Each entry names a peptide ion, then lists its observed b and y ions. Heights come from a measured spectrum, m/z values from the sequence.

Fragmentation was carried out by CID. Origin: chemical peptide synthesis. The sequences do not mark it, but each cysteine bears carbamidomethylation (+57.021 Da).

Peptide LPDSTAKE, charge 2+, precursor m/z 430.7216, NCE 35
148.0604 (5) [y1]
211.1441 (7) [b2]
276.1554 (2) [y2]
326.1711 (4) [b3]
347.1925 (2) [y3]
357.1951 (2) [b7^2+]
374.1796 (100) [y7^2+]
413.2031 (11) [b4]
448.2402 (2) [y4]
514.2507 (1) [b5]
535.2722 (6) [y5]
585.2878 (6) [b6]
650.2991 (25) [y6]
713.3828 (11) [b7]
747.3519 (25) [y7]

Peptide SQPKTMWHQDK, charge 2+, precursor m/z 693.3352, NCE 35
216.0979 (3) [b2]
390.1983 (2) [y3]
527.2573 (4) [y4]
537.2635 (1) [y8^2+]
542.2933 (2) [b5]
562.7689 (1) [b9^2+]
585.7899 (100) [y9^2+]
620.2824 (14) [b10^2+]
649.8192 (2) [y10^2+]
673.3338 (2) [b6]
713.3365 (5) [y5]
844.3770 (5) [y6]
859.4131 (2) [b7]
945.4247 (15) [y7]
996.4720 (5) [b8]
1073.5197 (1) [y8]
1124.5305 (2) [b9]
1170.5724 (24) [y9]
1239.5575 (2) [b10]

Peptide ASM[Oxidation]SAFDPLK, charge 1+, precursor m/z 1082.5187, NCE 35
306.1118 (2) [b3]
357.2496 (100) [y3]
393.1439 (4) [b4]
464.1810 (17) [b5]
472.2766 (25) [y4]
611.2494 (8) [b6]
619.3450 (29) [y5]
690.3821 (33) [y6]
726.2763 (78) [b7]
777.4141 (25) [y7]
823.3291 (3) [b8]
924.4495 (10) [y8]
936.4131 (63) [b9]
1011.4816 (1) [y9]

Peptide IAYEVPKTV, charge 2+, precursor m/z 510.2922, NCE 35
185.1284 (24) [b2]
219.1339 (5) [y2]
347.2289 (3) [y3]
348.1918 (13) [b3]
418.2316 (100) [y7^2+]
444.2816 (93) [y4]
451.7527 (7) [b8^2+]
453.7502 (1) [y8^2+]
477.2344 (22) [b4]
543.3501 (33) [y5]
576.3028 (58) [b5]
672.3926 (29) [y6]
673.3555 (10) [b6]
801.4505 (6) [b7]
835.4560 (77) [y7]
902.4982 (8) [b8]
906.4931 (9) [y8]

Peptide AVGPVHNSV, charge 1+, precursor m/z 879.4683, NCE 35
456.2201 (33) [y4]
561.3143 (44) [b6]
652.3413 (19) [y6]
675.3573 (46) [b7]
709.3628 (100) [y7]
762.3893 (34) [b8]
808.4312 (5) [y8]

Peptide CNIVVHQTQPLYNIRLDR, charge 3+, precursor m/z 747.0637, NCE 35
275.0808 (10) [b2]
388.1649 (20) [b3]
393.7327 (1) [y6^2+]
475.2643 (1) [y7^2+]
487.2333 (9) [b4]
580.3328 (11) [y9^2+]
586.3018 (4) [b5]
644.3621 (5) [y10^2+]
645.8348 (1) [b11^2+]
672.4152 (2) [y5]
694.8859 (23) [y11^2+]
723.3607 (7) [b6]
727.3665 (2) [b12^2+]
758.9152 (16) [y12^2+]
827.4446 (100) [y13^2+]
851.4193 (4) [b7]
876.9788 (86) [y14^2+]
918.9805 (3) [b15^2+]
926.5131 (72) [y15^2+]
949.5214 (2) [y7]
952.4669 (2) [b8]
983.0551 (20) [y16^2+]
1033.0360 (23) [b17^2+]
1040.0765 (2) [y17^2+]
1062.6055 (1) [y8]
1080.5255 (3) [b9]

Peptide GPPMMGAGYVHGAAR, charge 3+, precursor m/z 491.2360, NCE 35
155.0815 (3) [b2]
374.2146 (1) [y4]
383.1747 (2) [b4]
387.2063 (2) [y7^2+]
415.7170 (3) [y8^2+]
451.2356 (1) [y9^2+]
479.7463 (12) [y10^2+]
514.2152 (5) [b5]
545.2665 (6) [y11^2+]
610.7868 (8) [y12^2+]
613.7759 (1) [b13^2+]
642.2738 (1) [b7]
659.3132 (100) [y13^2+]

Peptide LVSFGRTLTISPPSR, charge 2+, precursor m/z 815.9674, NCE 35
262.1510 (2) [y2]
300.1918 (11) [b3]
359.2037 (9) [y3]
379.2138 (2) [y7^2+]
435.7558 (3) [y8^2+]
447.2602 (3) [b4]
456.2565 (78) [y4]
486.2797 (3) [y9^2+]
488.2847 (5) [b9^2+]
543.2885 (71) [y5]
544.8268 (17) [b10^2+]
564.3302 (3) [y10^2+]
588.3428 (5) [b11^2+]
592.8409 (9) [y11^2+]
636.8691 (3) [b12^2+]
656.3726 (29) [y6]
660.3828 (31) [b6]
666.3751 (17) [y12^2+]
685.3956 (15) [b13^2+]
709.8912 (14) [y13^2+]
728.9116 (6) [b14^2+]
757.4203 (49) [y7]
759.4254 (14) [y14^2+]
761.4304 (11) [b7]
870.5043 (37) [y8]
874.5145 (12) [b8]
971.5520 (66) [y9]
975.5622 (15) [b9]
1088.6462 (43) [b10]
1127.6531 (3) [y10]
1175.6783 (100) [b11]
1184.6746 (2) [y11]
1272.7311 (3) [b12]
1369.7838 (2) [b13]
1456.8158 (25) [b14]